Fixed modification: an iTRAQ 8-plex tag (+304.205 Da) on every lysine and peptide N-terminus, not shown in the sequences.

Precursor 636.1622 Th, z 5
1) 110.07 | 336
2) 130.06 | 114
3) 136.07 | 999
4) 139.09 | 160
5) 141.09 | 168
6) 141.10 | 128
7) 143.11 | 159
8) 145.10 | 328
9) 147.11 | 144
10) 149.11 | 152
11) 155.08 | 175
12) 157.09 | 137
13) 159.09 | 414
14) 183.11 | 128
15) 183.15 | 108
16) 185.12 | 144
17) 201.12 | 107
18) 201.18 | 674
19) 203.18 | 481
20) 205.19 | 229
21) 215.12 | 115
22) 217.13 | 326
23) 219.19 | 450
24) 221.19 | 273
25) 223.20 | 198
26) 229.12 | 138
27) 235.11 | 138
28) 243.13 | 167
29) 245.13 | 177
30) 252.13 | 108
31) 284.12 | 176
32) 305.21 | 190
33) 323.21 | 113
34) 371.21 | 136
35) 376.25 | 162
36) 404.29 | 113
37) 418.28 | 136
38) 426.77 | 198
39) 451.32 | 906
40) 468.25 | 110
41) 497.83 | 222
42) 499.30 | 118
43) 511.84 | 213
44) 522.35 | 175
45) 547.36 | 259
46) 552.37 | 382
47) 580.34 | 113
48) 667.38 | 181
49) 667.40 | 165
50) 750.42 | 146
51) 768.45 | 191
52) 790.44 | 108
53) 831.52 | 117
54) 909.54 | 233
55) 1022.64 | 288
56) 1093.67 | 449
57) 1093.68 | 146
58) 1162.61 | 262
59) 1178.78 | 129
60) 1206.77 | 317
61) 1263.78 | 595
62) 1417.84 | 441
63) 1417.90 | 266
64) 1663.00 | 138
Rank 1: KDGLALGPGPFVTALEYATDTK [highly likely]
Elemental formula: C124[13C]21H234N33[15N]3O42 | Share of listed intensity explained: 35% | Bond coverage: 10 of 21 | From protein: Haloacid dehalogenase-like hydrolase domain-containing protein 2 (HDHD2, A0ABI7XPW8) | Position in protein: 152-173 | Species: Felis catus | Order taken from the database: K1-D2, G3-L4, P8-G9, P10-A18
Peak annotations:
136.07 imm(Y)
252.13 internal PGP
305.21 tag ion
426.77 b2^2+
451.32 y1
511.84 b4^2+
552.37 y2
667.40 y3
750.42 y4-H2O
768.45 y4
1022.64 b4
1093.68 b5
1178.78 a6
1206.77 b6
1263.78 b7
1417.84 b9

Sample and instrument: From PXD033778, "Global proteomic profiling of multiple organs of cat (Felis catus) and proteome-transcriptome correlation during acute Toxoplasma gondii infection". The sample under study is from Felis catus. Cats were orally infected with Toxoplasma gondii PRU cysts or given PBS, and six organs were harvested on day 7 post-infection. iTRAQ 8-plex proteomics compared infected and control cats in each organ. Sample conditions: time: 7 days post-infection. The digesting enzyme was trypsin. The mass spectrometer was TripleTOF 5600.